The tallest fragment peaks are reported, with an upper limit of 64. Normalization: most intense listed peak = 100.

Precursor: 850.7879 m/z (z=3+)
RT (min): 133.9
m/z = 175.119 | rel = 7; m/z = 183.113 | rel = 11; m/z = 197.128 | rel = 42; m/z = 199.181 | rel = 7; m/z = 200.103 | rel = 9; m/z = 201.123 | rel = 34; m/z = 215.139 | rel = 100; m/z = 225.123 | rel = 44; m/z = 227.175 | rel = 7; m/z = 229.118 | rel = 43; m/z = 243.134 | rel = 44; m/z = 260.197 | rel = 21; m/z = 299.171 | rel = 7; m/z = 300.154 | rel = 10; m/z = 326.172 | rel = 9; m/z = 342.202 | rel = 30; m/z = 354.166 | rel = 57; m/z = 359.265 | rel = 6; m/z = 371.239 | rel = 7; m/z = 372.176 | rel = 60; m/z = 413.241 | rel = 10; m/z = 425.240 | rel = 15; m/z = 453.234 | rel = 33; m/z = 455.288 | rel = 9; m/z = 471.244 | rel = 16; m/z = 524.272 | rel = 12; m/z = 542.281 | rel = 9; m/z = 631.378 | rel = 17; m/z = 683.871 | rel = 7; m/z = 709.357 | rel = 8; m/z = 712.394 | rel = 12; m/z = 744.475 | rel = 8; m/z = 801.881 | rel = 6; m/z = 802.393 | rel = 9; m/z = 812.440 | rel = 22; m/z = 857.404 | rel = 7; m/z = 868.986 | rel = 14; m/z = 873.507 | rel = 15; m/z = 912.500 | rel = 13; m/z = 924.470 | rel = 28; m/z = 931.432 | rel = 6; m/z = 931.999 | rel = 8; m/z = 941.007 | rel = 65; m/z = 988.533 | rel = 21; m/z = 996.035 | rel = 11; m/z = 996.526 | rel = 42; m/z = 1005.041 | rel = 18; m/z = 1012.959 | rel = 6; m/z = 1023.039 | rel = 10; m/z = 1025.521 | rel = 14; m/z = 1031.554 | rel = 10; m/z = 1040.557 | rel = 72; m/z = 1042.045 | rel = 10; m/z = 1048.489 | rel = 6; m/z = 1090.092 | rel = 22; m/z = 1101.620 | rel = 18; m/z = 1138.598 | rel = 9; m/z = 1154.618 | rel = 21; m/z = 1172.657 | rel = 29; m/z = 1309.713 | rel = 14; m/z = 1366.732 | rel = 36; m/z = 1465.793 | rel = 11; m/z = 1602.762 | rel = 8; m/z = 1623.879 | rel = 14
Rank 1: EIEVAQGSLGTVGHAIDELGNTVLK, 0.99
Calculated monoisotopic mass: 2549.3337 Da; Error: +3.2 ppm; Cleavages seen: 19 of 24; Observed mass: 2549.342 Da; Order taken from the database: E1-I2, G10-T11, G20-T22, L24-K25
Peak labels: SL-H2O internal (183.113), AQ internal (200.103), SL internal (201.123), a2 (215.139), b2-H2O (225.123), EV internal (229.118), b2 (243.134), y2 (260.197), VAQ internal (299.171), EVA internal (300.154), IEV internal (342.202), b3-H2O (354.166), y3 (359.265), b3 (372.176), IEVA internal (413.241), b4-H2O (453.234), b4 (471.244), b5-H2O (524.272), b5 (542.281), y6 (631.378), y13++ (683.871), b7-H2O (709.357), y7 (744.475), y16++ (812.440), y17++ (868.986), y8 (873.507), y18++ (912.500), y19-H2O++ (931.999), y19++ (941.007), y9 (988.533), y20-H2O++ (996.035), y20-NH3++ (996.526), y20++ (1005.041), y21-H2O++ (1031.554), y21++ (1040.557), y22++ (1090.092), y10 (1101.620), y23++ (1154.618), y11 (1172.657), y12 (1309.713), y13 (1366.732), y14 (1465.793), y16 (1623.879)

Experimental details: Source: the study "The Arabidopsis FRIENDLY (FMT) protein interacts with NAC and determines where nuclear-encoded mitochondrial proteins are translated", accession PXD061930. In terms of species, the sample is from Arabidopsis thaliana. The sample: material: seedlings; time: 8 days growth, 6 h biotin labelling; medium: liquid medium; extract: streptavidin-purified biotinylated proteins, on-bead trypsin digest. enzyme=trypsin. Note that the instrument was Q Exactive Plus.